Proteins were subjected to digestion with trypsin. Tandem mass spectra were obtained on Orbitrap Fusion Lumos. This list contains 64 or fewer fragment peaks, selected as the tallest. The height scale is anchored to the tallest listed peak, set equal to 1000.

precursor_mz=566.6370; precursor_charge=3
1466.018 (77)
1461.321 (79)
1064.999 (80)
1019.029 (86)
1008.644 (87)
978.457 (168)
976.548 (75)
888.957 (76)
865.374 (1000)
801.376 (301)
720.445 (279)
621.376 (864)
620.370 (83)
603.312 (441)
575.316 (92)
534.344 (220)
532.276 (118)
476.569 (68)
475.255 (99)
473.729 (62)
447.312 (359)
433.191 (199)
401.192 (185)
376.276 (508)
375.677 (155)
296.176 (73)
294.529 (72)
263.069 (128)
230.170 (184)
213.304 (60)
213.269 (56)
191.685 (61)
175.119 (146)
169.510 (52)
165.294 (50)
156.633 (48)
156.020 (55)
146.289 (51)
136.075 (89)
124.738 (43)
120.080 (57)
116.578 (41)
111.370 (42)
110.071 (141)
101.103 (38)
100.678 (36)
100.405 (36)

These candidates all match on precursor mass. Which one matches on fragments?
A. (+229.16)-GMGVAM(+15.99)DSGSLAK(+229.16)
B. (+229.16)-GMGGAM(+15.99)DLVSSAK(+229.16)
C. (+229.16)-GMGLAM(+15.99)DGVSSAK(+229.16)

Which one? B, (+229.16)-GMGGAM(+15.99)DLVSSAK(+229.16).

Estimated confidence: 0.99
Annotation: 865.374: b7+; 621.376: y4+; 376.276: y1+; 603.312: b5+; 447.312: y2+; 801.376: b7-CH4SO+; 720.445: y5+; 534.344: y3+; 230.170: tag ion; 978.457: b8+; 263.069: M(+15.99)D internal; 532.276: b4+; 475.255: b3+; 575.316: a5+